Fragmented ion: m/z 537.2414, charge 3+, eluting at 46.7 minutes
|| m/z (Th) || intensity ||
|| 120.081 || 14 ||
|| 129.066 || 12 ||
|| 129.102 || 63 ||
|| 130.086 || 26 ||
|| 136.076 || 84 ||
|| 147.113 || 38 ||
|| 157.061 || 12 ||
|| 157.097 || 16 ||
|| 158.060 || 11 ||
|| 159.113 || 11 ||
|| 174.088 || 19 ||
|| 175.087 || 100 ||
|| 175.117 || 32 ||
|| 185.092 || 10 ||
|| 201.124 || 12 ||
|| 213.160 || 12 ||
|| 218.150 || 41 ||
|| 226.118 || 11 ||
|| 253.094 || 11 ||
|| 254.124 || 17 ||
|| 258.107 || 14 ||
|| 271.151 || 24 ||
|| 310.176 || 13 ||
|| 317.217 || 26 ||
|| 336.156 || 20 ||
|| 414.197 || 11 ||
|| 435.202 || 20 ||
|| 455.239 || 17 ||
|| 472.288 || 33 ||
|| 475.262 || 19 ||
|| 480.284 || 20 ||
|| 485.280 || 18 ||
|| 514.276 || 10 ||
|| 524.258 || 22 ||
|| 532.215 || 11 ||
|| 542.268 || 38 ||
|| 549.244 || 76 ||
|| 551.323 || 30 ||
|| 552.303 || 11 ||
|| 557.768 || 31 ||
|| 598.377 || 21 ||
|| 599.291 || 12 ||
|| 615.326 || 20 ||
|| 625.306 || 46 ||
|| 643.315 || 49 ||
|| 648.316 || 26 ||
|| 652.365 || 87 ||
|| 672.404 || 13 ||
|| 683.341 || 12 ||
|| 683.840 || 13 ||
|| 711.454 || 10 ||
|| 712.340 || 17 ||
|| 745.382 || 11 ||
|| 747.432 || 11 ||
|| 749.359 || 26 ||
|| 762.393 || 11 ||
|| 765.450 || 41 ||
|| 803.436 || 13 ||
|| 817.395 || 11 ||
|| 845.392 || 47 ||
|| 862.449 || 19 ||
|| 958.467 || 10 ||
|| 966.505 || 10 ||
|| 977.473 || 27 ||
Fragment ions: y1 +R (175.117), y3 +ME (435.202), y4 +N (549.244), y5 +V (648.316), y6 +T (749.359), y7 +I (862.449), y8 +D (977.473), y9(2+) +H (557.768), y4-17 (532.215), a2 (174.088), immonium Y (136.076)
Peptide: NSYMHDITVNMER
Assignment confidence: near certain
Also possible: nothing close
Mods: none
Elemental formula: C66H104N20O23S2
Explained intensity: 24%
Bond coverage: 8 of 12
Protein match: Vitellogenin domain-containing protein (pum2, A0A8C4GTF6)
Species: Dicentrarchus labrax
Neutral mass: 1608.702 Da
Order not fixed by the main ion series: N1-M4, M11-E12

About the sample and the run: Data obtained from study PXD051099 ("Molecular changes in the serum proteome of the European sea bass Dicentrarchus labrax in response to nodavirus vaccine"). Organism: Dicentrarchus labrax. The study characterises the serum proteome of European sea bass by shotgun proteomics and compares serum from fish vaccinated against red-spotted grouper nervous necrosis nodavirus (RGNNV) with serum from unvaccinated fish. Conditions of this sample: material: blood serum. Digestion: trypsin. Spectra from Orbitrap Exploris 480.